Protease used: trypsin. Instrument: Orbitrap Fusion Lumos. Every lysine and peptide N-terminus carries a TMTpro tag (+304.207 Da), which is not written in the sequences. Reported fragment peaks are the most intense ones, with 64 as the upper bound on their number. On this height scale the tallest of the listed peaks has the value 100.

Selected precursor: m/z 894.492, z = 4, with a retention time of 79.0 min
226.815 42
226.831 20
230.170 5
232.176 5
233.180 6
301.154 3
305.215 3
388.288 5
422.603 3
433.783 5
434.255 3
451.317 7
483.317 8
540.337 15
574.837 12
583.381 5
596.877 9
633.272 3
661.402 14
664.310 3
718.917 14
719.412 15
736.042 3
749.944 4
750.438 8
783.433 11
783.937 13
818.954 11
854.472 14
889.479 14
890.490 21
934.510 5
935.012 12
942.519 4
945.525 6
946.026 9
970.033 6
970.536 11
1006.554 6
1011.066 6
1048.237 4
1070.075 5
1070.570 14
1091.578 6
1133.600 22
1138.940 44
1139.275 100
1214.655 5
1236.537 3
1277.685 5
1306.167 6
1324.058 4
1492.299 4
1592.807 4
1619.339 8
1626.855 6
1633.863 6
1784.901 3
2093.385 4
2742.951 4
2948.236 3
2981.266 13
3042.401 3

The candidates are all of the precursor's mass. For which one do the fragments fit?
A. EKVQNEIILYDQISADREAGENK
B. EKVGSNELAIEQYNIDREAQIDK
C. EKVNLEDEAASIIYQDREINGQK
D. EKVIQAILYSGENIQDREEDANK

EKVNLEDEAASIIYQDREINGQK, listed as C.

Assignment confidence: secure, 99%
Fragment ions: y1 at 451.317; y4 at 750.438; y7^2 at 574.837; y13^2 at 934.510; y14^2 at 970.033; y16^2 at 1070.075; b1 at 434.255; b2^2 at 433.783; b3^2 at 483.317; b4^2 at 540.337; b5^2 at 596.877; b6^2 at 661.402; b7^2 at 718.917; b8^2 at 783.433; b9^2 at 818.954; b10^2 at 854.472; b13^2 at 1011.066; b19^3 at 942.519; b11-NH3^2 at 889.479; b12-H2O^2 at 945.525; b12-NH3^2 at 946.026; intact tag at 305.215; b7^2 iso1 at 719.412; b8^2 iso1 at 783.937; y14^2 iso1 at 970.536